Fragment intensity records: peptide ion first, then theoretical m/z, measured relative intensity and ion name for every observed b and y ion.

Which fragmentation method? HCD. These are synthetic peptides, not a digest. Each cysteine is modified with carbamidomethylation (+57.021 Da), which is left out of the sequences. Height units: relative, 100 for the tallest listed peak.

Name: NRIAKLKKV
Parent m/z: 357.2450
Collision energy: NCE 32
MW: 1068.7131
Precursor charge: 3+
peak,Ion m/z,norm. int.,assignment
1,118.086,25,y1+
2,246.181,76,y2+
3,271.151,100,b2+
4,374.276,23,y3+
5,384.235,47,b3+
6,412.777,16,b7++
7,455.272,63,b4+
8,476.824,18,b8++
9,487.360,12,y4+
10,583.367,53,b5+
11,696.452,39,b6+
12,824.547,24,b7+

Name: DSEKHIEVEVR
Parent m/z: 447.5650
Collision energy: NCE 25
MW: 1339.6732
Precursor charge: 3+
peak,Ion m/z,norm. int.,assignment
1,175.119,11,y1+
2,203.066,16,b2+
3,251.653,4,y4++
4,274.187,55,y2+
5,299.135,16,b5++
6,316.174,2,y5++
7,332.109,3,b3+
8,355.677,16,b6++
9,372.716,23,y6++
10,403.230,44,y3+
11,420.198,62,b7++
12,441.246,35,y7++
13,460.204,5,b4+
14,469.733,12,b8++
15,502.298,100,y4+
16,505.293,33,y8++
17,534.254,21,b9++
18,569.814,49,y9++
19,583.788,2,b10++
20,597.263,41,b5+
21,613.330,36,y10++
22,631.341,92,y5+
23,710.347,7,b6+
24,744.425,19,y6+
25,839.389,7,b7+
26,881.484,6,y7+
27,938.458,1,b8+

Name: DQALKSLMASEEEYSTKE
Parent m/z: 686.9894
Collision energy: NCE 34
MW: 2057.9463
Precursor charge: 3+
peak,Ion m/z,norm. int.,assignment
1,148.060,100,y1+
2,244.093,50,b2+
3,276.155,35,y2+
4,315.130,38,b3+
5,377.203,11,y3+
6,428.214,10,b4+
7,464.235,28,y4+
8,556.309,30,b5+
9,627.298,27,y5+
10,643.341,16,b6+
11,756.341,19,y6+
12,885.384,15,y7+
13,887.466,14,b8+
14,1014.426,8,y8+
15,1101.458,13,y9+

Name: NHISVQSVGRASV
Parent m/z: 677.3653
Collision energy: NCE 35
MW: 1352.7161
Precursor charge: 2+
peak,Ion m/z,norm. int.,assignment
1,118.086,9,y1+
2,252.109,100,b2+
3,365.193,27,b3+
4,452.225,10,b4+
5,489.278,7,y5+
6,675.378,12,y7+
7,803.437,17,y8+
8,902.505,19,y9+
9,989.537,68,y10+
10,1102.621,41,y11+

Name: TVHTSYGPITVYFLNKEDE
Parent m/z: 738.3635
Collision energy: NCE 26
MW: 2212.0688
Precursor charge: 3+
peak,Ion m/z,norm. int.,assignment
1,148.060,32,y1+
2,201.123,12,b2+
3,263.087,38,y2+
4,338.182,12,b3+
5,374.180,2,y6++
6,392.130,2,y3+
7,422.203,29,b8++
8,439.230,5,b4+
9,447.714,6,y7++
10,478.745,13,b9++
11,526.262,7,b5+
12,529.269,49,b10++
13,578.803,14,b11++
14,629.304,4,y10++
15,634.268,59,y5+
16,660.335,13,b12++
17,689.325,12,b6+
18,733.869,5,b13++
19,734.372,7,y12++
20,746.347,38,b7+
21,747.352,88,y6+
22,790.411,3,b14++
23,843.400,3,b8+
24,894.420,76,y7+
25,938.454,2,y16++
26,956.484,33,b9+
27,976.002,17,b17++
28,1033.515,25,b18++
29,1057.484,100,y8+
30,1156.600,37,b11+
31,1257.600,10,y10+
32,1319.663,12,b12+
33,1466.731,3,b13+
34,1467.737,3,y12+
35,1579.816,3,b14+

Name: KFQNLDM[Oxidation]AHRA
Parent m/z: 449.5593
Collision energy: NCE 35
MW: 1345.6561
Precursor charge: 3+
peak,Ion m/z,norm. int.,assignment
1,192.111,22,y3++
2,202.618,3,b3++
3,227.630,11,y4++
4,246.156,36,y2+
5,276.171,12,b2+
6,301.147,23,y5++
7,358.661,20,y6++
8,373.695,4,b6++
9,383.215,100,y3+
10,404.229,32,b3+
11,415.203,7,y7++
12,454.252,92,y4+
13,472.224,10,y8++
14,518.272,35,b4+
15,601.287,41,y5+
16,631.356,14,b5+
17,716.314,24,y6+
18,746.383,25,b6+
19,829.398,9,y7+
20,943.441,8,y8+

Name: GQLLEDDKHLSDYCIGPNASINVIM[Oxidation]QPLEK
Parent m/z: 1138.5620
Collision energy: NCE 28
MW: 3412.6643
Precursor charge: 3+
peak,Ion m/z,norm. int.,assignment
1,147.113,9,y1+
2,186.087,98,b2+
3,276.155,15,y2+
4,299.171,79,b3+
5,389.239,6,y3+
6,412.255,11,b4+
7,486.292,100,y4+
8,541.298,4,b5+
9,614.351,12,y5+
10,656.325,4,b6+
11,676.328,14,b12++
12,757.860,18,b13++
13,761.386,37,y6+
14,771.352,10,b7+
15,785.419,25,y14++
16,813.930,12,y15++
17,837.875,29,b14++
18,874.470,40,y7+
19,894.417,12,b15++
20,899.447,5,b8+
21,922.928,16,b16++
22,971.454,5,b17++
23,973.539,15,y8+
24,1028.476,15,b18++
25,1036.506,7,b9+
26,1063.994,8,b19++
27,1087.582,52,y9+
28,1107.510,17,b20++
29,1149.590,23,b10+
30,1164.052,5,b21++
31,1189.590,5,y21++
32,1200.666,22,y10+
33,1221.074,7,b22++
34,1236.622,8,b11+
35,1270.608,7,b23++
36,1287.698,35,y11+
37,1351.649,13,b12+
38,1358.735,16,y12+
39,1472.778,8,y13+
40,1514.712,11,b13+
41,1569.830,16,y14+
42,1626.852,27,y15+
43,1674.743,11,b14+
44,1739.936,6,y16+
45,1787.827,13,b15+
46,1844.848,15,b16+

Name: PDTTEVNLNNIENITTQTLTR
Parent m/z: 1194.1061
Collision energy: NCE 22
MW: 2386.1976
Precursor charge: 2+
peak,Ion m/z,norm. int.,assignment
1,175.119,27,y1+
2,276.167,25,y2+
3,314.135,6,b3+
4,389.251,22,y3+
5,415.182,10,b4+
6,490.298,45,y4+
7,544.225,29,b5+
8,618.357,26,y5+
9,643.293,56,b6+
10,719.405,43,y6+
11,757.336,22,b7+
12,820.452,100,y7+
13,870.420,44,b8+
14,933.536,21,y8+
15,984.463,19,b9+
16,1047.579,43,y9+
17,1088.066,7,y19++
18,1098.506,10,b10+
19,1176.622,100,y10+
20,1211.590,36,b11+
21,1289.706,21,y11+
22,1340.633,12,b12+
23,1403.749,35,y12+
24,1454.676,8,b13+
25,1517.792,58,y13+
26,1567.760,28,b14+
27,1630.876,19,y14+
28,1744.919,34,y15+

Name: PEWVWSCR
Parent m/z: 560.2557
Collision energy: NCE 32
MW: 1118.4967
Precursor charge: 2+
peak,Ion m/z,norm. int.,assignment
1,175.119,11,y1+
2,227.103,65,b2+
3,354.168,2,y5++
4,413.182,32,b3+
5,422.182,21,y3+
6,512.250,3,b4+
7,608.261,69,y4+
8,707.329,59,y5+
9,893.409,100,y6+
10,1022.451,44,y7+